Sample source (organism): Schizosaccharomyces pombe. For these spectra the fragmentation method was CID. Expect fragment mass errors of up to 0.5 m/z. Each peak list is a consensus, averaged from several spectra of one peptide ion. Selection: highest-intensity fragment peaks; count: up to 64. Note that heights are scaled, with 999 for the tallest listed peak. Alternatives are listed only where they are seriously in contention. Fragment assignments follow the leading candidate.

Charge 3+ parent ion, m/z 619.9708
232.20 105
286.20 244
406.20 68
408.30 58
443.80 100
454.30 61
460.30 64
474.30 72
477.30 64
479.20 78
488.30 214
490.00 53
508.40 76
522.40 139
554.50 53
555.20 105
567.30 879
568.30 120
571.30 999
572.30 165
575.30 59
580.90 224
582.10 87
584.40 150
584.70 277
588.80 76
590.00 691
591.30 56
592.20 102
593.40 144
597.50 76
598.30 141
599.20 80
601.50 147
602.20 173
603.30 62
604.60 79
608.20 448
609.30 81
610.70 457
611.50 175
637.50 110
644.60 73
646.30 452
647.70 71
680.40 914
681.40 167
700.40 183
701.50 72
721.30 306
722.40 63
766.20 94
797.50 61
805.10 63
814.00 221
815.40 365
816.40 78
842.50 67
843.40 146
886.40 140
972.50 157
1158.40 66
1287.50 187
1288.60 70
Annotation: y_2 +GR 232.20; y_4 +NQ 474.30; y_5 +P 571.30; y_5++ 286.20; y_6 +E 700.40; y_7 +D 815.40; y_7++ 408.30; y_8 +A 886.40; y_8++ 443.80; y_9++ +E 508.40; y_10++ +Y 590.00; y_11++ +I 646.30; b_5 454.30; b_6 +L 567.30; b_7 +I 680.40; b_8 +Y 843.40; b_9 +E 972.50; b_10++ +A 522.40; b_12 +DE 1287.50; b_12++ 644.60; b_15++ +PNQ 814.00; b_16++ +G 842.50; y_10-H2O++ 580.90; y_11-H2O++ 637.50; b_15-H2O++ 805.10; b_6 M+1 568.30; y_5 M+1 572.30; b_7 M+1 681.40; y_6 M+1 701.50; y_7 M+1 816.40; b_12 M+1 1288.60
Hits:
#1 PDAVALIYEADEPNQGR [99%]
Chemical formula: C80H124N22O29
Calculated mass: 1856.8905 Da
Matched intensity: 64%
Backbone bonds with an ion: 11 of 16
Protein match: Probable acetyl-coenzyme A synthetase (SPCC191.02c, P78773)
Order not fixed by the main ion series: P1-A5, N14-Q15